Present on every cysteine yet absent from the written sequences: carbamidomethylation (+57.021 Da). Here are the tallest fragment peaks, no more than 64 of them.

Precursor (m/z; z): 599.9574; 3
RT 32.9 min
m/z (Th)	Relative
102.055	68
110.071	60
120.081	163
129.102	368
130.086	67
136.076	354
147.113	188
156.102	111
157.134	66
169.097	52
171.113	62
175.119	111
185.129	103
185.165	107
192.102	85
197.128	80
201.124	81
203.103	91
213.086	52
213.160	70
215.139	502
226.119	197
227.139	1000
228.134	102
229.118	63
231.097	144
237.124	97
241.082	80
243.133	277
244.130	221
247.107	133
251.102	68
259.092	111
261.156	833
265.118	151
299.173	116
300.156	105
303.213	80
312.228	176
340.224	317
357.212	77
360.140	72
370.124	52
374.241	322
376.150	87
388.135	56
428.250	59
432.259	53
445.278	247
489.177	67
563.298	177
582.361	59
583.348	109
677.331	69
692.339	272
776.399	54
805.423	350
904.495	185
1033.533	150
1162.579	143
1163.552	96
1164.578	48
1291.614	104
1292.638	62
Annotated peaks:
| m/z | ion |
|---|---|
| 147.113 | y1+ +K |
| 303.213 | y2+ +R |
| 432.259 | y3+ +E |
| 563.298 | y4+ +M |
| 692.339 | y5+ +E |
| 805.423 | y6+ +L |
| 904.495 | y7+ +V |
| 1033.533 | y8+ +E |
| 1162.579 | y9+ +E |
| 1291.614 | y10+ +E |
| 243.133 | b2+ +LE |
| 129.102 | y1-H2O+ |
| 130.086 | y1-NH3+ |
| 215.139 | a2+ |
| 360.140 | int TEE |
| 370.124 | int EEE-H2O |
| 388.135 | int EEE |
| 102.055 | Imm-E |
| 136.076 | Imm-Y |
Plausible peptides: {"LEYTEEEVLEMERK": "99%"}
Modified residues: none | Chemical formula: C77H124N18O29S | Matched intensity: 35% | Bonds covered: 11 of 13 | Order taken from the database: L1-E2, Y3-T4

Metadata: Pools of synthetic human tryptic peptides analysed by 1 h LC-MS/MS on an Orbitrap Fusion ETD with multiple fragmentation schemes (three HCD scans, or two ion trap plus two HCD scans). Sample details: run type: standard. The method of fragmentation was HCD. No biological sample was used; the peptides were synthesised.